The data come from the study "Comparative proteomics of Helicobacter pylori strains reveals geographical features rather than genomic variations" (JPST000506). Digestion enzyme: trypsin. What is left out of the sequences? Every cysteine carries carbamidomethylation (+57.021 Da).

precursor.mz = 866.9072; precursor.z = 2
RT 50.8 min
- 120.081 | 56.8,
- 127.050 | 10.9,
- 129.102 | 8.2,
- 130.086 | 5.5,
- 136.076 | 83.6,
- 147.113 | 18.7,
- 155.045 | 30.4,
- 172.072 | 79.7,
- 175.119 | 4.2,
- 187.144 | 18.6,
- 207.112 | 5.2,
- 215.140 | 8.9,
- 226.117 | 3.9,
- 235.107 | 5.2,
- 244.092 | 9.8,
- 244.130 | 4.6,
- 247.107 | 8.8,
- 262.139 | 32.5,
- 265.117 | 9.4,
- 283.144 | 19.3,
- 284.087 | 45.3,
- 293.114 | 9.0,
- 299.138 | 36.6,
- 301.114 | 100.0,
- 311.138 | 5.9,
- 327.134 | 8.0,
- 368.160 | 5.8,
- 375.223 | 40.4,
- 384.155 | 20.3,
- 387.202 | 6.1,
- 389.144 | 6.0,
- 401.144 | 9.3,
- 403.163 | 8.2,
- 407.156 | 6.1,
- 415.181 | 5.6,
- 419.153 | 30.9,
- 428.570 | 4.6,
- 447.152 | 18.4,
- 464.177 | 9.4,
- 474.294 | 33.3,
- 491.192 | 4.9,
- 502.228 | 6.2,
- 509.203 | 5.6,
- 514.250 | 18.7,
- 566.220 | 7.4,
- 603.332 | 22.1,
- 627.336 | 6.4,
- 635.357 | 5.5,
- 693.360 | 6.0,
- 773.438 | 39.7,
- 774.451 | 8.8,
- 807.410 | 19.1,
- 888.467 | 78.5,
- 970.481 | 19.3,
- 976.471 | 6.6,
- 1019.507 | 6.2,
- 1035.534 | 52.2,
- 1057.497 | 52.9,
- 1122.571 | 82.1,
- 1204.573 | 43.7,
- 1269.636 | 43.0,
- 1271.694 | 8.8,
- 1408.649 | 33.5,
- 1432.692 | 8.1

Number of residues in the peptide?
A total of 15 residues.

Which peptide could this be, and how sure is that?
GNEYFSFN[Deamidated]GIEVLDK
Probability correct: 99%

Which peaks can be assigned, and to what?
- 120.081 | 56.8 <imm(F)>,
- 127.050 | 10.9 <none>,
- 129.102 | 8.2 <y1-H2O>,
- 130.086 | 5.5 <y1-NH3>,
- 136.076 | 83.6 <imm(Y)>,
- 147.113 | 18.7 <y1>,
- 155.045 | 30.4 <b2-NH3>,
- 172.072 | 79.7 <b2>,
- 175.119 | 4.2 <none>,
- 187.144 | 18.6 <none>,
- 207.112 | 5.2 <int(FS-CO)>,
- 215.140 | 8.9 <none>,
- 226.117 | 3.9 <none>,
- 235.107 | 5.2 <int(FS)>,
- 244.092 | 9.8 <int(NE)>,
- 244.130 | 4.6 <y2-H2O>,
- 247.107 | 8.8 <none>,
- 262.139 | 32.5 <y2>,
- 265.117 | 9.4 <int(EY-CO)>,
- 283.144 | 19.3 <int(YF-CO)>,
- 284.087 | 45.3 <b3-NH3>,
- 293.114 | 9.0 <int(EY)>,
- 299.138 | 36.6 <none>,
- 301.114 | 100.0 <b3>,
- 311.138 | 5.9 <int(YF)>,
- 327.134 | 8.0 <none>,
- 368.160 | 5.8 <none>,
- 375.223 | 40.4 <y3>,
- 384.155 | 20.3 <none>,
- 387.202 | 6.1 <none>,
- 389.144 | 6.0 <int(NEY-H2O)>,
- 401.144 | 9.3 <none>,
- 403.163 | 8.2 <none>,
- 407.156 | 6.1 <int(NEY)>,
- 415.181 | 5.6 <int(N[Deamidated]GIE)>,
- 419.153 | 30.9 <none>,
- 428.570 | 4.6 <none>,
- 447.152 | 18.4 <b4-NH3>,
- 464.177 | 9.4 <b4>,
- 474.294 | 33.3 <y4>,
- 491.192 | 4.9 <none>,
- 502.228 | 6.2 <none>,
- 509.203 | 5.6 <none>,
- 514.250 | 18.7 <none>,
- 566.220 | 7.4 <none>,
- 603.332 | 22.1 <y5>,
- 627.336 | 6.4 <none>,
- 635.357 | 5.5 <none>,
- 693.360 | 6.0 <none>,
- 773.438 | 39.7 <y7>,
- 774.451 | 8.8 <none>,
- 807.410 | 19.1 <none>,
- 888.467 | 78.5 <y8>,
- 970.481 | 19.3 <none>,
- 976.471 | 6.6 <none>,
- 1019.507 | 6.2 <none>,
- 1035.534 | 52.2 <y9>,
- 1057.497 | 52.9 <none>,
- 1122.571 | 82.1 <y10>,
- 1204.573 | 43.7 <none>,
- 1269.636 | 43.0 <y11>,
- 1271.694 | 8.8 <none>,
- 1408.649 | 33.5 <none>,
- 1432.692 | 8.1 <y12>

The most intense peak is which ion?
m/z 301.114 is b3: the first 3 residues (GNE), charge 1+.

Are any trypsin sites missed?
No missed cleavages.